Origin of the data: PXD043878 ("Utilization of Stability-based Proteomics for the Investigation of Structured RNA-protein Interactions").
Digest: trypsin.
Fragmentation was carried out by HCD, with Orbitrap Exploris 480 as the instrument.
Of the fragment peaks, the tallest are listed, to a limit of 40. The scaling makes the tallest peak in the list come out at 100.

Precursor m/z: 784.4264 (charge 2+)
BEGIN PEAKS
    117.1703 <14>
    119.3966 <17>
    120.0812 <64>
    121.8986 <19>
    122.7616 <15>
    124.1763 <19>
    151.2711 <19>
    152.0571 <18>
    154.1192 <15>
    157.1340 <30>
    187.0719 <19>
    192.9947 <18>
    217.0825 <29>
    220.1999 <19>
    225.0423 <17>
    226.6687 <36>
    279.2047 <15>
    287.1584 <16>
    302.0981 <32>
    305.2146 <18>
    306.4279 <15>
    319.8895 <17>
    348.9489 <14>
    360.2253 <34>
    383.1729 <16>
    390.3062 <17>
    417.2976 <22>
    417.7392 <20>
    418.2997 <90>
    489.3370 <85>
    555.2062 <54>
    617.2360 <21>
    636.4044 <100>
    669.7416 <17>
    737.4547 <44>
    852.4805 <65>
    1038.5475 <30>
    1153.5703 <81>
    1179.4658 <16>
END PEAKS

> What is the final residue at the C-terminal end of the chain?
Leucine or isoleucine (L/I)

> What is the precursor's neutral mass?
1566.838 Da [(m/z − 1.00728) × 2].

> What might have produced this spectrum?
(tmtpro)-IAFTDADDVAIL (very high)

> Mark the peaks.
636.40 = b3+; 418.30 = b1+; 489.34 = b2+; 1153.57 = b8+; 852.48 = b5+; 120.08 = immonium F; 737.45 = b4+; 302.10 = internal DAD; 1038.55 = b7+; 217.08 = internal TD; 187.07 = internal DA; 305.21 = intact tag; 390.31 = a1+

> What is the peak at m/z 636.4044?
The ion b3+ accounts for m/z 636.4044: the first 3 residues (IAF), charge 1+.

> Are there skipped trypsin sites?
Count: 0.

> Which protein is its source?
Telomeric repeat-binding factor 2-interacting protein 1 (TERF2IP, Q9NYB0), residues 134 to 145.

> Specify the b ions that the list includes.
b1, b2, b3, b4, b5, b7 and b8.